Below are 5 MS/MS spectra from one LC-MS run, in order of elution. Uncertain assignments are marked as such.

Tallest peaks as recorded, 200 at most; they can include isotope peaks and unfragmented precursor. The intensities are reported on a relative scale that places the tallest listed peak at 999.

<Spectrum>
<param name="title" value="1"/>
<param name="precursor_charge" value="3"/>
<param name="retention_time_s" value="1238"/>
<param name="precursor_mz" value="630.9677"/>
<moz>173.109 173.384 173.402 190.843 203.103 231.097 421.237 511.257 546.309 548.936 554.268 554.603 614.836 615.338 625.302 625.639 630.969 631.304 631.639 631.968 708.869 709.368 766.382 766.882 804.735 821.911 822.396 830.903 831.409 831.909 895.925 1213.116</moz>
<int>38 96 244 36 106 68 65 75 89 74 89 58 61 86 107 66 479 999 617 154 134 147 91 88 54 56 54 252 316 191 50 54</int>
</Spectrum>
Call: TEEDGMHHLGGAVPERR
Conf.: fairly high, 90%
Mods: none | Chemical formula: C77H123N27O27S | Matched intensity: 83% | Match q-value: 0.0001 | From protein: Esterase EstB (estB, A0A0D8FW47) | Species: Ferrimicrobium acidiphilum
Assignments: 421.237 = y8(2+) | 546.309 = y10(2+) +HL | 614.836 = y11(2+) +H | 708.869 = y13(2+) +GM | 766.382 = y14(2+) +D | 511.257 = y14(3+) | 830.903 = y15(2+) +E | 554.268 = y15(3+) | 231.097 = b2 +TE | 822.396 = y15-NH3(2+) | 203.103 = a2 | 630.969 = parent(3+) | 554.603 = y15(3+) M+1 | 615.338 = y11(2+) M+1 | 631.304 = parent(3+) M+1 | 631.639 = parent(3+) M+2 | 631.968 = parent(3+) M+3 | 709.368 = y13(2+) M+1 | 766.882 = y14(2+) M+1 | 831.409 = y15(2+) M+1 | 831.909 = y15(2+) M+2

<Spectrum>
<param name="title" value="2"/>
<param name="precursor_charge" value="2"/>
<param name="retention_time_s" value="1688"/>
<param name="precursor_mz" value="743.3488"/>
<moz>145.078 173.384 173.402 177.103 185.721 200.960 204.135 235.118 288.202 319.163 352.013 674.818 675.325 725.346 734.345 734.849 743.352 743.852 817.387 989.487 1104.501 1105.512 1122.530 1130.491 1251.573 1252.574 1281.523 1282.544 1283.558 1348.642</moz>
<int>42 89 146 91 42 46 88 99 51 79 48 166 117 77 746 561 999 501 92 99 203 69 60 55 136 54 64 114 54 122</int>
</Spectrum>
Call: unidentified

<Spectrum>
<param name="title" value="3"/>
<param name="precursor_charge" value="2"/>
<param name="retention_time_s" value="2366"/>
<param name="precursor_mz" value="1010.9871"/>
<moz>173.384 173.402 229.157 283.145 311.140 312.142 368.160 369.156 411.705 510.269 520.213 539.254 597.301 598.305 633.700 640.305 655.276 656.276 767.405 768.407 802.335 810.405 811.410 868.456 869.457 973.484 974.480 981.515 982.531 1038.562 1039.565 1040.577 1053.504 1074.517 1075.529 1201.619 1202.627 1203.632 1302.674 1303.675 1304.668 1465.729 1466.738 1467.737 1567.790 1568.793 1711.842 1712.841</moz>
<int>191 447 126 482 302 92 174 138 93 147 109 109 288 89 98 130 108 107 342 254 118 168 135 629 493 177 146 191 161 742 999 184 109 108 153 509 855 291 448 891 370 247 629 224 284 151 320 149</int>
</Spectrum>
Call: not identified

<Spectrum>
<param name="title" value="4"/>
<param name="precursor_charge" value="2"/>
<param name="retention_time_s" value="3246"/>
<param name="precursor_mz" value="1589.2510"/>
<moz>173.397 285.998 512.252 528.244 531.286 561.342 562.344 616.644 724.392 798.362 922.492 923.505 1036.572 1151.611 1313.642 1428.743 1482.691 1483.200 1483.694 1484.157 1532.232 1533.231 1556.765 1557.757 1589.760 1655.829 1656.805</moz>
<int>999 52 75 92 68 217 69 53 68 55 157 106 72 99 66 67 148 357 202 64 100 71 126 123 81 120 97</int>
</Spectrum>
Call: not identified

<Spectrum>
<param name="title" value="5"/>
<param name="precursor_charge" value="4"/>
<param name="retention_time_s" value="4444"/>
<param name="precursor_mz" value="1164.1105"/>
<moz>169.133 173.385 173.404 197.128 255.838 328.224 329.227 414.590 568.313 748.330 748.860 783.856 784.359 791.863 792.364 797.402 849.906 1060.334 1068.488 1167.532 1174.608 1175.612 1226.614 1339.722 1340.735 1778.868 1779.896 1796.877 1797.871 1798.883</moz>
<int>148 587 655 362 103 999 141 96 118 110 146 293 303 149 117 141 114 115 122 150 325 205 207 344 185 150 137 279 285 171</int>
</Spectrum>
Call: no confident match

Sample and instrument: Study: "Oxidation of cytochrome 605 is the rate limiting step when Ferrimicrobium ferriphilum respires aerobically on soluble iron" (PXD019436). The biological source of the sample is Ferrimicrobium acidiphilum DSM 19497. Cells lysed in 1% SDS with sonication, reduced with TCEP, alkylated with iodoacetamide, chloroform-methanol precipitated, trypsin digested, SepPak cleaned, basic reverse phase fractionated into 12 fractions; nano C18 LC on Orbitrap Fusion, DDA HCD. Sample details: run type: fraction series; strain: DSM 19497; material: cells; fraction: basic reverse phase fraction 04. Enzymatic digestion was performed using trypsin. Instrument and fragmentation method: Orbitrap Fusion, HCD.